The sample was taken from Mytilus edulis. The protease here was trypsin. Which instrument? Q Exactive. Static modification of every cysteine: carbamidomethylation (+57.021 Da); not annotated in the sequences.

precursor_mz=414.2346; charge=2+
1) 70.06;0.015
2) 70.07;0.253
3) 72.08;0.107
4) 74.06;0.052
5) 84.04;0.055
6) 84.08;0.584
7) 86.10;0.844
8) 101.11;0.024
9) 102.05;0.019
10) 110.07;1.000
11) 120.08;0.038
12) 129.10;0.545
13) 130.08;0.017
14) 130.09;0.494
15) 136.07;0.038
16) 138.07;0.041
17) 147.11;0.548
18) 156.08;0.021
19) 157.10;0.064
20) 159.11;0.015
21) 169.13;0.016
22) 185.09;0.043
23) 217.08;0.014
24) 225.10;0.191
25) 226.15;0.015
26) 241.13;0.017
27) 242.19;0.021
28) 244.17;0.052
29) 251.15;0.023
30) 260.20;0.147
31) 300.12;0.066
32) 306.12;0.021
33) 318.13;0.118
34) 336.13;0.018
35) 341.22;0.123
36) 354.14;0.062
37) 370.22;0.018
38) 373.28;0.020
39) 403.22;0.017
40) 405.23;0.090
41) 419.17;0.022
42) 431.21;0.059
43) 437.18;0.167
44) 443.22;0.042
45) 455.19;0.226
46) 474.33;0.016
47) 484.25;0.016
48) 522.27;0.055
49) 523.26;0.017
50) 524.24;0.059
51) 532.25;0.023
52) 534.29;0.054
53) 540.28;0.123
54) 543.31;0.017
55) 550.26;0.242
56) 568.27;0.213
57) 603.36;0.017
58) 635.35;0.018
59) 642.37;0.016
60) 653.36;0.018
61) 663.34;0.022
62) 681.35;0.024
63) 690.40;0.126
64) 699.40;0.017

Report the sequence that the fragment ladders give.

At charge 2+, a precursor m/z of 414.2346 gives a neutral mass of 826.455 Da.

y series (read from the C-terminus; start 19.018, water plus a proton):
y1 147.11: +128.09 = K
y2 260.20: +113.09 = L/I
y3 373.28: +113.08 = L/I
y4 474.33: +101.05 = T
y5 603.36: +129.03 = E
y6 690.40: +87.04 = S
Delta (MH+ - last y): 137.06 = H

Reading the b ions from the N-terminus, with a proton (1.007) as the start:
b2 225.10: +224.09 = a gap that may be H + S (this step gives no order)
b3 354.14: +129.04 = E
b4 455.19: +101.05 = T
b5 568.27: +113.08 = L/I
b6 681.35: +113.08 = L/I
Last b -> MH+ - H2O (whole peptide): 128.10 = K

HSETLLK matches; calculated mass 826.455 Da. These steps cannot tell L from I.

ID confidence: firm
Interpreted peaks: 147.11 is y1 | 260.20 is y2 | 373.28 is y3 | 474.33 is y4 | 603.36 is y5 | 690.40 is y6 | 225.10 is b2 | 354.14 is b3 | 455.19 is b4 | 568.27 is b5 | 681.35 is b6 | 129.10 is y1-H2O | 130.09 is y1-NH3 | 242.19 is y2-H2O | 336.13 is b3-H2O | 437.18 is b4-H2O | 550.26 is b5-H2O | 663.34 is b6-H2O | 540.28 is a5 | 653.36 is a6 | 405.23 is parent-H2O++ | 217.08 is internal SE | 300.12 is internal SET-H2O | 318.13 is internal SET | 431.21 is internal SETL | 74.06 is imm T | 84.04 is imm E-H2O | 84.08 is imm K-NH3 | 86.10 is imm L/I | 101.11 is imm K | 102.05 is imm E | 110.07 is imm H